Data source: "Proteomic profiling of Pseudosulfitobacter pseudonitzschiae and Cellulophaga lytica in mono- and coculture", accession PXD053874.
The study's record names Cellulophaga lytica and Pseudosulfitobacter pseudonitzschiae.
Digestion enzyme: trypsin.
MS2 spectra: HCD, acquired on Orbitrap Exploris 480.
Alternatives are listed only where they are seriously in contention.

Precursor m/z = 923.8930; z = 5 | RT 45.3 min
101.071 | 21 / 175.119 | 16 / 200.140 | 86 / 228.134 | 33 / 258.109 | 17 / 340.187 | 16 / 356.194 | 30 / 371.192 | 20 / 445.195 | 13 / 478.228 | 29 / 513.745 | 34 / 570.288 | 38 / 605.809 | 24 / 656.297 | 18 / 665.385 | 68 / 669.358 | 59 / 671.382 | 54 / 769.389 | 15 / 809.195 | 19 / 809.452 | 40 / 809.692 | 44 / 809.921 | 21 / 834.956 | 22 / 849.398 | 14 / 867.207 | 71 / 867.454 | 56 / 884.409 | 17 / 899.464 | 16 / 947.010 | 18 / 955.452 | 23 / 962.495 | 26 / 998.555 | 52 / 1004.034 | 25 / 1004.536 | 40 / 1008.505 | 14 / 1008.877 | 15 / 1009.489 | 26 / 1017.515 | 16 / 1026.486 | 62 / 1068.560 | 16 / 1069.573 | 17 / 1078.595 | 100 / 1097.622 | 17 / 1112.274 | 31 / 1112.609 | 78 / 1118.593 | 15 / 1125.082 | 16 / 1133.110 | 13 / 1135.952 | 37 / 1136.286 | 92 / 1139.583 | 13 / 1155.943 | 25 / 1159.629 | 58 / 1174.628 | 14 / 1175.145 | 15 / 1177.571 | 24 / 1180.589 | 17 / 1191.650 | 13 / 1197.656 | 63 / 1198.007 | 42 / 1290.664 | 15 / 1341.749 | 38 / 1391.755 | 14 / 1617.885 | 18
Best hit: NLQDGQIDAAIAATPLEIEFIKEKPLYYEPFVGYIPKQHR - 90%
PTMs: none | Formula: C215H328N52O61 | Precursor error: +2.7 ppm | Protein match: Transcriptional regulator, LysR family (Celly_2508, F0RI44) | Protein positions: 135-174 | Organism: Cellulophaga lytica | Neutral mass: 4614.429 Da | Order not shown by the fragments: N1-L2, D4-Q6, P15-K24, P25-E29, P30-F31, G33-I35, P36-H39
Peak labels:
101.071 | 21 (imm Q) / 175.119 | 16 (y1+) / 200.140 | 86 (a2+) / 228.134 | 33 (b2+) / 258.109 | 17 (internal DAA) / 340.187 | 16 (internal PLE) / 356.194 | 30 (b3+) / 371.192 | 20 (internal IDAA) / 445.195 | 13 (?) / 478.228 | 29 (?) / 513.745 | 34 (?) / 570.288 | 38 (?) / 605.809 | 24 (?) / 656.297 | 18 (b6+) / 665.385 | 68 (y5+) / 669.358 | 59 (?) / 671.382 | 54 (y11++) / 769.389 | 15 (b7+) / 809.195 | 19 (?) / 809.452 | 40 (?) / 809.692 | 44 (?) / 809.921 | 21 (?) / 834.956 | 22 (?) / 849.398 | 14 (?) / 867.207 | 71 (?) / 867.454 | 56 (?) / 884.409 | 17 (b8+) / 899.464 | 16 (?) / 947.010 | 18 (?) / 955.452 | 23 (b9+) / 962.495 | 26 (?) / 998.555 | 52 (y8+) / 1004.034 | 25 (y16++) / 1004.536 | 40 (y16++ isotope) / 1008.505 | 14 (?) / 1008.877 | 15 (?) / 1009.489 | 26 (?) / 1017.515 | 16 (?) / 1026.486 | 62 (b10+) / 1068.560 | 16 (?) / 1069.573 | 17 (?) / 1078.595 | 100 (y26+++) / 1097.622 | 17 (y9+) / 1112.274 | 31 (y27+++) / 1112.609 | 78 (y27+++ isotope) / 1118.593 | 15 (?) / 1125.082 | 16 (?) / 1133.110 | 13 (?) / 1135.952 | 37 (y28+++) / 1136.286 | 92 (y28+++ isotope) / 1139.583 | 13 (b11+) / 1155.943 | 25 (?) / 1159.629 | 58 (y29+++) / 1174.628 | 14 (?) / 1175.145 | 15 (?) / 1177.571 | 24 (?) / 1180.589 | 17 (?) / 1191.650 | 13 (?) / 1197.656 | 63 (?) / 1198.007 | 42 (?) / 1290.664 | 15 (?) / 1341.749 | 38 (y11+) / 1391.755 | 14 (?) / 1617.885 | 18 (?)